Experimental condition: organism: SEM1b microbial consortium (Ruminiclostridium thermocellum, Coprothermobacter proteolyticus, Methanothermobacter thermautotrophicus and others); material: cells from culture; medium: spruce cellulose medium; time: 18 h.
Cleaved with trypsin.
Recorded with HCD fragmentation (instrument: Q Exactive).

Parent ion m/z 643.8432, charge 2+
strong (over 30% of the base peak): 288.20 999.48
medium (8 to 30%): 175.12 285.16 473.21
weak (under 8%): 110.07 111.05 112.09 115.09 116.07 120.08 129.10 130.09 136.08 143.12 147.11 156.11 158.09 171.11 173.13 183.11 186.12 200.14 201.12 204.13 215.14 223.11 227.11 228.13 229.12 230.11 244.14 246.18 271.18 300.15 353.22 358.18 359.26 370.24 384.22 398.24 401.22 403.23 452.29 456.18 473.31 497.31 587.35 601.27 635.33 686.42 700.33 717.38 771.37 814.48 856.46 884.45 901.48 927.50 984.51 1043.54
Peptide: SRNDQVALDIR
Certainty: 99%
Calculated monoisotopic mass: 1285.6739 Da
Mass error: -1.6 ppm
Taxon: Acetivibrio thermocellus
Residues whose order the peaks leave open: S1-R2
Matched peaks: {"y1": 175.12, "y2": 288.20, "y3": 403.23, "y5": 587.35, "y6": 686.42, "y7": 814.48, "y9": 1043.54, "b2": 244.14, "b3": 358.18, "b4": 473.21, "b5": 601.27, "b6": 700.33, "b7": 771.37, "b8": 884.45, "b9": 999.48, "y1-NH3": 158.09, "y2-NH3": 271.18, "b2-NH3": 227.11, "b4-NH3": 456.18, "a8": 856.46, "parent-NH3^2+": 635.33, "int. VA-CO": 143.12, "int. VA": 171.11, "int. QV-CO": 200.14, "int. LD-CO": 201.12, "int. QV": 228.13, "int. LD": 229.12, "int. ALD": 300.15, "Imm-R-NH3": 112.09}